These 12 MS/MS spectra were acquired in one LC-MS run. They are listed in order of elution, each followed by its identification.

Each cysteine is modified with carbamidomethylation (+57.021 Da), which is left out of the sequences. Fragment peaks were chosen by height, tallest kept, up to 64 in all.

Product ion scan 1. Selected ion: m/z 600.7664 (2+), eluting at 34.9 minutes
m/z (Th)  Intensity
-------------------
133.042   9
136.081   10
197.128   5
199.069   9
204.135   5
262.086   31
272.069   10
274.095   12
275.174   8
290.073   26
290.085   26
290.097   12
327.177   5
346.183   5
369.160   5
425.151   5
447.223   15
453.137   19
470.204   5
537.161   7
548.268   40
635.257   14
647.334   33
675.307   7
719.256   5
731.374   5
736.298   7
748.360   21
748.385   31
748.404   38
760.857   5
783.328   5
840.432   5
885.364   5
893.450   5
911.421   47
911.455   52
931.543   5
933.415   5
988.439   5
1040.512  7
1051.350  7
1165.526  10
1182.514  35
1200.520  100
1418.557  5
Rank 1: CEYTVTGDAGK, 99%
Modifications: only the fixed ones
Precursor error: +4.5 ppm
Explained intensity: 58%
Bond coverage: 8 of 10
Identified fragments: 133.042 is a1 | 204.135 is y2 | 262.086 is a2 | 272.069 is b2-H2O | 275.174 is y3 | 290.085 is b2 | 425.151 is a3 | 447.223 is y5 | 453.137 is b3 | 548.268 is y6 | 635.257 is b5-H2O | 647.334 is y7 | 731.374 is y8-NH3 | 736.298 is b6-H2O | 748.385 is y8 | 893.450 is y9-H2O | 911.455 is y9 | 1040.512 is y10 | 1200.520 is precursor

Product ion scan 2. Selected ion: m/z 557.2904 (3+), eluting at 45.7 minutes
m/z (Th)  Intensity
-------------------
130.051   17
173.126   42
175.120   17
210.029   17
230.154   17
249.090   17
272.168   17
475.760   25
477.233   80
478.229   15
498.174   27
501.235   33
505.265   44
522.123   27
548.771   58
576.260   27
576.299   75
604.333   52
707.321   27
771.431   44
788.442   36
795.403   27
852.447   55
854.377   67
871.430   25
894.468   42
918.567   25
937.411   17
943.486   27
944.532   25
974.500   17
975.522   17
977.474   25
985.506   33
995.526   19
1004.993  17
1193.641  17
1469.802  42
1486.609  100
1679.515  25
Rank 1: SITEHKADLVVMGNR, 90%
Modifications: none
Precursor error: -7.4 ppm
Explained intensity: 26%
Bond coverage: 6 of 14
Identified fragments: 173.126 is a2 | 175.120 is y1 | 477.233 is y4 | 576.299 is y5 | 771.431 is y7-NH3 | 788.442 is y7 | 974.500 is y9 | 995.526 is b9 | 1193.641 is b11

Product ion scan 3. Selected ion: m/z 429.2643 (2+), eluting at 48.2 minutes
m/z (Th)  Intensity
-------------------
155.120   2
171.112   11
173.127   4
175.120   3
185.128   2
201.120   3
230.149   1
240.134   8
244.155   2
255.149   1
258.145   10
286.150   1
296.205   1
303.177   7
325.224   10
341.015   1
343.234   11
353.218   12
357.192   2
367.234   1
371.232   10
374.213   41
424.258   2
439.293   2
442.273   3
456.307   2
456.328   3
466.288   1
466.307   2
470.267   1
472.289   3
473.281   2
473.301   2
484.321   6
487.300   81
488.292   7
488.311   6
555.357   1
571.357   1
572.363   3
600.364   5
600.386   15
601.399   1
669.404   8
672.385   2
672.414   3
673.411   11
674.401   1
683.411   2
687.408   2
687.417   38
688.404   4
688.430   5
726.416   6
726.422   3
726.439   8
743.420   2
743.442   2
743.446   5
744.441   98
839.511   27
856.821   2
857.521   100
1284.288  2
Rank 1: LGSILAQR, 99%
Modifications: none
Precursor error: +1.2 ppm
Explained intensity: 76%
Bond coverage: 7 of 7
Identified fragments: 171.112 is b2 | 175.120 is y1 | 185.128 is internal LA | 230.149 is a3 | 240.134 is b3-H2O | 244.155 is y4++ | 258.145 is b3 | 286.150 is y2-NH3 | 303.177 is y2 | 343.234 is a4 | 353.218 is b4-H2O | 357.192 is y3-NH3 | 371.232 is b4 | 374.213 is y3 | 466.307 is b5-H2O | 470.267 is y4-NH3 | 484.321 is b5 | 487.300 is y4 | 555.357 is b6 | 600.386 is y5 | 669.404 is y6-H2O | 683.411 is b7 | 687.417 is y6 | 726.422 is y7-H2O | 744.441 is y7 | 857.521 is precursor

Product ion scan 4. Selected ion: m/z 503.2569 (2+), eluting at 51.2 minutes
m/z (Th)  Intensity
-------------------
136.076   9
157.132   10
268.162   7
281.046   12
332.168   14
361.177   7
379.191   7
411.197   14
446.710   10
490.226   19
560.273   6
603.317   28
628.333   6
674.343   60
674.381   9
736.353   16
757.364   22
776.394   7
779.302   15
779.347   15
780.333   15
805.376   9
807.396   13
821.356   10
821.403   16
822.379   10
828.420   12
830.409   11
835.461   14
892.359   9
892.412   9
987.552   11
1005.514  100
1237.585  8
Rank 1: LAM(+15.99)ALEEGR, 99%
Modifications: oxidation on M3
Precursor error: +3.1 ppm
Explained intensity: 34%
Bond coverage: 6 of 8
Identified fragments: 157.132 is a2 | 332.168 is b3 | 361.177 is y3 | 411.197 is y7++ | 446.710 is y8++ | 490.226 is y4 | 603.317 is y5 | 674.343 is y6 | 828.420 is y8-CH4SO | 892.412 is y8

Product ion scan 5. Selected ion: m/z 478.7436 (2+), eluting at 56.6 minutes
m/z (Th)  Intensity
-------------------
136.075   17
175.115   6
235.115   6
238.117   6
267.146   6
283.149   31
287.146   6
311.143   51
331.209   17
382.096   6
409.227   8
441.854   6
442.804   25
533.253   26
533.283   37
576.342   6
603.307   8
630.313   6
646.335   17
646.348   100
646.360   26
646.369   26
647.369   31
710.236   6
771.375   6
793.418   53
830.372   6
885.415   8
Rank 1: YFISDGVR, 85%
Modifications: none
Precursor error: -3.8 ppm
Explained intensity: 49%
Bond coverage: 3 of 7
Identified fragments: 136.075 is imm Y | 283.149 is a2 | 311.143 is b2 | 331.209 is y3 | 646.348 is y6 | 793.418 is y7

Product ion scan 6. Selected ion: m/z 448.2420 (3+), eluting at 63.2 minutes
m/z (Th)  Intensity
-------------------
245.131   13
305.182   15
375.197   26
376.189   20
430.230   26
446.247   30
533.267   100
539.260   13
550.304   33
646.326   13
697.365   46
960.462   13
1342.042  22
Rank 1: LAHDIFISAAER, 90%
Modifications: none
Precursor error: +0.1 ppm
Explained intensity: 61%
Bond coverage: 4 of 11
Identified fragments: 375.197 is y3 | 376.189 is internal DIF | 533.267 is y5 | 550.304 is b5 | 697.365 is b6

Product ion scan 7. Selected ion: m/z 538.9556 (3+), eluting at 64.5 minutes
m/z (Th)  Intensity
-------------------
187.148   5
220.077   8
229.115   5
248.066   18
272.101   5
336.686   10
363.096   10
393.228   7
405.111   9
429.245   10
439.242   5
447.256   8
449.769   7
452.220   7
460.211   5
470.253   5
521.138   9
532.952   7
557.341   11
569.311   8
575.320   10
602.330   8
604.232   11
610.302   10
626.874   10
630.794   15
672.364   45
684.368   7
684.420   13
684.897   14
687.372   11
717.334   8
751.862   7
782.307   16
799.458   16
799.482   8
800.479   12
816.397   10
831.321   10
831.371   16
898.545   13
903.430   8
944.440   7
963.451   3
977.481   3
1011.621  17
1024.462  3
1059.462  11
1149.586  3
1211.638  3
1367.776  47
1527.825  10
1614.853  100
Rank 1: SCDLQIVLEKPANK, 99%
Modifications: only the fixed ones
Precursor error: +0.2 ppm
Explained intensity: 49%
Bond coverage: 8 of 13
Identified fragments: 220.077 is a2 | 248.066 is b2 | 363.096 is b3 | 429.245 is y4 | 449.769 is y8++ | 532.952 is precursor-H2O+++ | 557.341 is y5 | 604.232 is b5 | 626.874 is y11++ | 717.334 is b6 | 799.458 is y7 | 816.397 is b7 | 898.545 is y8 | 1011.621 is y9 | 1367.776 is y12 | 1527.825 is y13 | 1614.853 is precursor

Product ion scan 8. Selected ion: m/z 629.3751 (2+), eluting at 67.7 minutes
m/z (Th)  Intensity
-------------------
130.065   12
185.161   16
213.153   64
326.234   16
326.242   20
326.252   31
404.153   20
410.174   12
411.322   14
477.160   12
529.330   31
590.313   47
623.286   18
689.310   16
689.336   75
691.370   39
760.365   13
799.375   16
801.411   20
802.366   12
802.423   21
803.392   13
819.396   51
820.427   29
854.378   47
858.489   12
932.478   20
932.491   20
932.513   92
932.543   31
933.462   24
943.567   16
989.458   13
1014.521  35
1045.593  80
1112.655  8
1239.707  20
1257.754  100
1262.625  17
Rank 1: VLIIQTGGTIDK, 90%
Modifications: none
Precursor error: +1.3 ppm
Explained intensity: 35%
Bond coverage: 4 of 11
Identified fragments: 326.242 is b3 | 590.313 is y6 | 691.370 is y7 | 801.411 is y8-H2O | 932.513 is y9 | 1045.593 is y10 | 1257.754 is precursor

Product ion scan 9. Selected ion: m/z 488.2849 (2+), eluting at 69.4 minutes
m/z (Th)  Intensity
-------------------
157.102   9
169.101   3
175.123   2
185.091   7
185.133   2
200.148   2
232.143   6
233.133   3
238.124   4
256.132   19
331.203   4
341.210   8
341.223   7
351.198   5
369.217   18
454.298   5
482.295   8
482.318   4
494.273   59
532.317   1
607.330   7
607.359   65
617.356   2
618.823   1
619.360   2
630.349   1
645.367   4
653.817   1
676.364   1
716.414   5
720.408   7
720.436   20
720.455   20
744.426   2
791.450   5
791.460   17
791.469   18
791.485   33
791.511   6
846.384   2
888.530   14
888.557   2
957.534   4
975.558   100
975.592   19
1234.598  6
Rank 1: SPALLYVGR, 99%
Modifications: none
Precursor error: +0.3 ppm
Explained intensity: 67%
Bond coverage: 7 of 8
Identified fragments: 185.091 is b2 | 232.143 is y2 | 256.132 is b3 | 331.203 is y3 | 351.198 is b4-H2O | 369.217 is b4 | 482.295 is b5 | 494.273 is y4 | 607.359 is y5 | 645.367 is b6 | 720.436 is y6 | 744.426 is b7 | 791.485 is y7 | 888.530 is y8 | 975.558 is precursor

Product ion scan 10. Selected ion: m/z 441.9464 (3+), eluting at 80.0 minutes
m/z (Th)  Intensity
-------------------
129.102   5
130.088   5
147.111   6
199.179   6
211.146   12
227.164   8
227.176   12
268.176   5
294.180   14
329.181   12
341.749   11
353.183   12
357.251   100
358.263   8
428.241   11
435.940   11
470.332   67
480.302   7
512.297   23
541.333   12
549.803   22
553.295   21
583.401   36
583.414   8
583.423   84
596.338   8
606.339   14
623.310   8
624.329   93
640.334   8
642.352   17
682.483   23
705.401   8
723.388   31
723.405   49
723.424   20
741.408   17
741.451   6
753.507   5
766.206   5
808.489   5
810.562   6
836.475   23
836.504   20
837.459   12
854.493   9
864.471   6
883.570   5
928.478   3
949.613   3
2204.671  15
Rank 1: EALKEAVILPIK, 90%
Modifications: none
Precursor error: +0.0 ppm
Explained intensity: 54%
Bond coverage: 5 of 11
Identified fragments: 129.102 is y1-H2O | 130.088 is y1-NH3 | 147.111 is y1 | 199.179 is internal IL-CO | 227.176 is internal IL | 329.181 is internal KEA | 341.749 is y6++ | 357.251 is y3 | 435.940 is precursor-H2O+++ | 470.332 is y4 | 553.295 is b5-H2O | 583.414 is y5 | 624.329 is b6-H2O | 642.352 is b6 | 682.483 is y6 | 723.405 is b7-H2O | 741.408 is b7 | 836.475 is b8-H2O | 837.459 is b8-NH3 | 854.493 is b8

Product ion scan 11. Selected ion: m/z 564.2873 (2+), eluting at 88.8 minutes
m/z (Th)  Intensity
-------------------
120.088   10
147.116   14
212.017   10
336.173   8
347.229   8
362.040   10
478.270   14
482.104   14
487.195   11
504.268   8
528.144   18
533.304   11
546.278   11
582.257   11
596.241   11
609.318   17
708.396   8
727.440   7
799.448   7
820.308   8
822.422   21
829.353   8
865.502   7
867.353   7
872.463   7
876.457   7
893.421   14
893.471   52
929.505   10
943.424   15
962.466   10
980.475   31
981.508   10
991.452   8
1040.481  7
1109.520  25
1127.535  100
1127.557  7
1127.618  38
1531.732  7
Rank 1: FSANVMMSLK, 90%
Modifications: none
Precursor error: +7.6 ppm
Explained intensity: 29%
Bond coverage: 7 of 9
Identified fragments: 147.116 is y1 | 347.229 is y3 | 478.270 is y4 | 609.318 is y5 | 822.422 is y7 | 893.471 is y8 | 962.466 is y9-H2O | 980.475 is y9 | 1127.557 is precursor

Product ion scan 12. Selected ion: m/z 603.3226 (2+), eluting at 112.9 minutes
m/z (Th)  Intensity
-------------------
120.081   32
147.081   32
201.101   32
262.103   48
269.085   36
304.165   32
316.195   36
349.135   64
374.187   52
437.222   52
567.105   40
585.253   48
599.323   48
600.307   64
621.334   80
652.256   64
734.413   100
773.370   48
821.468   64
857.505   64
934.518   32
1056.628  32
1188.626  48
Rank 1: ILLTLM(+15.99)GVSDQ, 90%
Modifications: oxidation on M6
Precursor error: -5.5 ppm
Explained intensity: 21%
Bond coverage: 3 of 10
Identified fragments: 262.103 is y2 | 349.135 is y3 | 652.256 is y6 | 857.505 is b8

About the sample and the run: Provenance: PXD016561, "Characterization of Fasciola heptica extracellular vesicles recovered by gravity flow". Species of origin: Fasciola hepatica. enzyme=trypsin.